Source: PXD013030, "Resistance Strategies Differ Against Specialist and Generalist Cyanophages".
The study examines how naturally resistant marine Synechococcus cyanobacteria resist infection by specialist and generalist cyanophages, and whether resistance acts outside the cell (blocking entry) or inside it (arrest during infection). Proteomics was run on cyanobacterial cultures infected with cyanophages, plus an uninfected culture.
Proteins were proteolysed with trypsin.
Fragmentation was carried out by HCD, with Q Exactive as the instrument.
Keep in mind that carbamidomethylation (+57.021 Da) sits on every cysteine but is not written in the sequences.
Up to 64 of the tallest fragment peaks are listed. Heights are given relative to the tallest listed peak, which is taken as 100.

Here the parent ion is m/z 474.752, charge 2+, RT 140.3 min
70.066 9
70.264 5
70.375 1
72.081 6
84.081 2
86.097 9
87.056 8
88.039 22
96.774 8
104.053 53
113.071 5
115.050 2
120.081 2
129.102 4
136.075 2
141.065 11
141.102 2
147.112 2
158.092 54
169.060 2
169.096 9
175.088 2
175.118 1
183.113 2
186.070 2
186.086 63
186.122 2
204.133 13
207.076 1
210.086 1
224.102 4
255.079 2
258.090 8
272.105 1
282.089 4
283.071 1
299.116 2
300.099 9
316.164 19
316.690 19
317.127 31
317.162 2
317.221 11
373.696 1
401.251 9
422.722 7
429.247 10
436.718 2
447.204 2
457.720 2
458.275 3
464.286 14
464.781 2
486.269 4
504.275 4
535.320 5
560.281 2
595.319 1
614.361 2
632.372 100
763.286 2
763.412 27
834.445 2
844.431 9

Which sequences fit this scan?
NAMPAFLGK
Reliability: 0.99

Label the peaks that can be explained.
[(70.066, "immonium P"), (84.081, "immonium K-NH3"), (86.097, "immonium L/I"), (87.056, "a1"), (104.053, "immonium M"), (120.081, "immonium F"), (129.102, "y1-H2O"), (141.102, "internal PA-CO"), (147.112, "y1"), (158.092, "a2"), (169.060, "b2-NH3"), (169.096, "internal PA"), (186.086, "b2"), (186.122, "y2-H2O"), (204.133, "y2"), (299.116, "b3-H2O"), (300.099, "b3-NH3"), (316.164, "internal PAF"), (316.690, "y6++"), (317.127, "b3"), (317.221, "y3"), (373.696, "y7-NH3++"), (429.247, "internal PAFL"), (447.204, "internal MPAF"), (464.286, "y4"), (486.269, "internal PAFLG"), (535.320, "y5"), (632.372, "y6"), (763.412, "y7"), (834.445, "y8")]

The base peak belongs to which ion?
The ion observed at m/z 632.372 is y6. It represents the last 6 residues (PAFLGK), charge 1+.

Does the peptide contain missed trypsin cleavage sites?
No missed cleavages.